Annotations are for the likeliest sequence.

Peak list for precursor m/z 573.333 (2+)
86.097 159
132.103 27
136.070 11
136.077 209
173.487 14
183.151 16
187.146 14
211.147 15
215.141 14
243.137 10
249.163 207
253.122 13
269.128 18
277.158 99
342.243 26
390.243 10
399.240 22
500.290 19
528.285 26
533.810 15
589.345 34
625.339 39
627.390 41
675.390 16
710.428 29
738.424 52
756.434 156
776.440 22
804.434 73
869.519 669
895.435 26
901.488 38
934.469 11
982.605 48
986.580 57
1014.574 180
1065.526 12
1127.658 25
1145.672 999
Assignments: y1 at 132.103, y3 at 342.243, y5 at 627.390, y6 at 756.434, y7 at 869.519, y8 at 982.605, b2 at 277.158, b3 at 390.243, b5 at 675.390, b6 at 804.434, b7 at 901.488, b8 at 1014.574, y6-H2O at 738.424, a2 at 249.163, a6 at 776.440, a8 at 986.580, p at 1145.672, int(PL-CO) at 183.151, int(PL) at 211.147, int(IE-CO) at 215.141, int(IE) at 243.137, int(IER) at 399.240, int(IERE) at 528.285, immonium L/I at 86.097, immonium Y at 136.077
Best hit: YIIEREPLI (confidence 0.99)
Theoretical neutral mass: 1144.6492 Da; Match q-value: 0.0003; Protein match: Trafficking protein particle complex subunit 5 (TRAPPC5, Q8IUR0); Neutral mass: 1144.651 Da; Order not fixed by the main ion series: none

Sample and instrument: In terms of species, the sample is from Homo sapiens. Protease treatment was omitted before the peptides were measured. The instrument used was Orbitrap Fusion.